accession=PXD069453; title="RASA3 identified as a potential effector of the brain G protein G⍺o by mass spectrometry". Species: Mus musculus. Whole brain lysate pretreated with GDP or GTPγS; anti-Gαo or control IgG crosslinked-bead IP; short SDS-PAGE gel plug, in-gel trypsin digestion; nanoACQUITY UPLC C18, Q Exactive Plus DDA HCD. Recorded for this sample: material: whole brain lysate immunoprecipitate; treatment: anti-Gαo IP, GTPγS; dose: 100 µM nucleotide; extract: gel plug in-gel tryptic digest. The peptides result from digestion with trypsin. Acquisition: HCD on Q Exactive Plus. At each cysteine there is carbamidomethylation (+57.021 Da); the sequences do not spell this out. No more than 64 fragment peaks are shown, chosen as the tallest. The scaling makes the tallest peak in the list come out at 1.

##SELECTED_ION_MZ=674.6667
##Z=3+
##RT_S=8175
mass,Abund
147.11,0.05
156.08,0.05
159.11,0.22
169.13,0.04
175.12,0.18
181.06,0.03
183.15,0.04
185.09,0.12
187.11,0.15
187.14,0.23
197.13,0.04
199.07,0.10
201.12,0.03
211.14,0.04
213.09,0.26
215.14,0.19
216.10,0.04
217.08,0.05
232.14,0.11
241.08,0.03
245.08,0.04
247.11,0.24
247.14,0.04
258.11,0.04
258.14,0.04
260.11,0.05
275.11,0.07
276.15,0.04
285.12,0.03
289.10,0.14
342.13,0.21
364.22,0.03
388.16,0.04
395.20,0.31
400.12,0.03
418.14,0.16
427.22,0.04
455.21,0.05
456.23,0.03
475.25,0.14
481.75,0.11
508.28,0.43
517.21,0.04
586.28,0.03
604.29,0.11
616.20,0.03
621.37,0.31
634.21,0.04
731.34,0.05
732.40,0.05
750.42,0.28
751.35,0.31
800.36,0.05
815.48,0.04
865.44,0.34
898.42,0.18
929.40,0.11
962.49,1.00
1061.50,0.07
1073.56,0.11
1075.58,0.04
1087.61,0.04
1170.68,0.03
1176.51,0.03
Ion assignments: 175.12 = y1, 183.15 = int. LP-CO, 185.09 = int. PD-CO, 187.14 = a2, 197.13 = b2-H2O, 199.07 = int. ES-H2O, 211.14 = int. LP, 213.09 = int. PD, 215.14 = b2, 217.08 = int. ES, 232.14 = y2, 245.08 = int. DE, 258.11 = int. QE, 260.11 = int. VC, 289.10 = int. CQ, 342.13 = int. PDE, 388.16 = int. VCQ, 395.20 = y3, 400.12 = int. CQE-H2O, 418.14 = int. CQE, 427.22 = int. SELP, 455.21 = int. ELPD, 456.23 = b4-H2O, 481.75 = y8++, 508.28 = y4, 517.21 = int. VCQE, 621.37 = y5, 731.34 = b6, 732.40 = y6-H2O, 750.42 = y6, 800.36 = b7-H2O, 865.44 = y7, 929.40 = b8-H2O, 962.49 = y8, 1075.58 = y9
Best candidate: TIVCQESELPDELLYGR - 99%
Molecular formula: C87H140N22O31S
Calculated mass: 2020.9776 Da
Intensity explained: 70%
Neutral mass: 2020.978 Da
Stretches of unproven order: T1-I2, V3-E6, S7-E8